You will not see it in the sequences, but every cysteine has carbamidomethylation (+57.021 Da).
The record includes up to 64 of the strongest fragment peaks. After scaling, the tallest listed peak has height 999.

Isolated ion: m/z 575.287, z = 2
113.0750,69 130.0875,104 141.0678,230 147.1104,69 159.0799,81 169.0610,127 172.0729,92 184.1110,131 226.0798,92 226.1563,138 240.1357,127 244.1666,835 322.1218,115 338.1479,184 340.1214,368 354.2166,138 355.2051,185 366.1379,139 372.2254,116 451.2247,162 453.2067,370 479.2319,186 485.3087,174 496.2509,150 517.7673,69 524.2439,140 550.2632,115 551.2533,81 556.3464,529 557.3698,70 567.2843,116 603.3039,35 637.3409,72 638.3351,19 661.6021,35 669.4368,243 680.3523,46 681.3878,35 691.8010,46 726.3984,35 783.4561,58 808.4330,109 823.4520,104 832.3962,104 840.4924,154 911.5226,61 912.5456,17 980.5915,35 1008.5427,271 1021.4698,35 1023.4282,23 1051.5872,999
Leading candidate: AS(ph)AGNLALQPK, probability 0.99
Modified residues: phosphorylation on S2
Chemical formula: C46H81N14O18P
Explained intensity: 39%
Bond coverage: 8 of 10
Measured neutral mass: 1148.559 Da
Fragment assignments:
| m/z | ion |
|---|---|
| 130.0875 | y1-NH3 |
| 141.0678 | b2-H3PO4 |
| 147.1104 | y1 |
| 226.1563 | y2-H2O |
| 244.1666 | y2 |
| 354.2166 | y3-H2O |
| 372.2254 | y3 |
| 485.3087 | y4 |
| 496.2509 | b6-H3PO4 |
| 556.3464 | y5 |
| 567.2843 | b7-H3PO4 |
| 669.4368 | y6 |
| 808.4330 | b9-H3PO4 |
| 840.4924 | y8 |
| 911.5226 | y9 |

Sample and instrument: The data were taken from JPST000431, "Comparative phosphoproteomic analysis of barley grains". Recorded for this sample: organism: Hordeum vulgare; material: seed embryo; extract: phosphopeptide enrichment (HAMMOC). The digesting enzyme was trypsin. Instrument | TripleTOF 5600.